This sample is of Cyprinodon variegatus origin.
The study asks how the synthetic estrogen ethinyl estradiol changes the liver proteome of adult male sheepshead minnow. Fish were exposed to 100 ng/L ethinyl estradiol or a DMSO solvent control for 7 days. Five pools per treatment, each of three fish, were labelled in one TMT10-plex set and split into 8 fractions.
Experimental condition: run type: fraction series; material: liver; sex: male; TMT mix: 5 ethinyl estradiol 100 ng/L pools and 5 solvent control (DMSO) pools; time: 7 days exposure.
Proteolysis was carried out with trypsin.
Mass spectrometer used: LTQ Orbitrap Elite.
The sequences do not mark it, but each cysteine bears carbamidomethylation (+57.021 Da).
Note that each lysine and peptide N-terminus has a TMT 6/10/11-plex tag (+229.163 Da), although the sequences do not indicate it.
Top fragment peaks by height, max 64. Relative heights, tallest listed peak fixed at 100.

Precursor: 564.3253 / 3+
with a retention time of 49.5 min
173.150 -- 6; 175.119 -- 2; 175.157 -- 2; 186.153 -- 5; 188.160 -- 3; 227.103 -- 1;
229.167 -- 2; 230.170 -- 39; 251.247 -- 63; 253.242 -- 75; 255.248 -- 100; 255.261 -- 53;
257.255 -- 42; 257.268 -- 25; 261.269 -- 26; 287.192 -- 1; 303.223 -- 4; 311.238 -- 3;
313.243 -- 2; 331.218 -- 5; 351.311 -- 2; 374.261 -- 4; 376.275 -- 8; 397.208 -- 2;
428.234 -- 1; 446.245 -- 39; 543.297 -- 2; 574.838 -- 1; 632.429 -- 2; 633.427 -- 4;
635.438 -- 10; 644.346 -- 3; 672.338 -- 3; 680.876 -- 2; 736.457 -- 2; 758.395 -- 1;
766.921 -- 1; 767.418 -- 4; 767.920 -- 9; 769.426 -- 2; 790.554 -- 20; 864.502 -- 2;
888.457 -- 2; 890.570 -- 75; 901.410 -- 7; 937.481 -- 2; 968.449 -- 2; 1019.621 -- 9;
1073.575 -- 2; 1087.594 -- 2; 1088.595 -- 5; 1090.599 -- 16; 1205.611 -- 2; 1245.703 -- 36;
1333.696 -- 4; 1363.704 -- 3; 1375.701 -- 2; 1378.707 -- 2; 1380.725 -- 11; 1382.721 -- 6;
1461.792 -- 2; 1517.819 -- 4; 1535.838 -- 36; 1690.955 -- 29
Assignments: 376.275 y1, 790.554 y3, 1019.621 y5, 574.838 y6(2+), 680.876 y8(2+), 331.218 b1, 446.245 b2, 543.297 b3, 672.338 b4, 901.410 b6, 428.234 b2-H2O, 303.223 a1, 644.346 a4, 1690.955 parent, 230.170 tag ion
Putative peptide: TDPENDGKK (confidence 0.99)
Mods: only the fixed ones | Theoretical neutral mass: 1689.9506 Da | Mass error: +2.1 ppm | Intensity explained: 21% | Bond coverage: 6 of 8 | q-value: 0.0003 | Observed mass: 1689.954 Da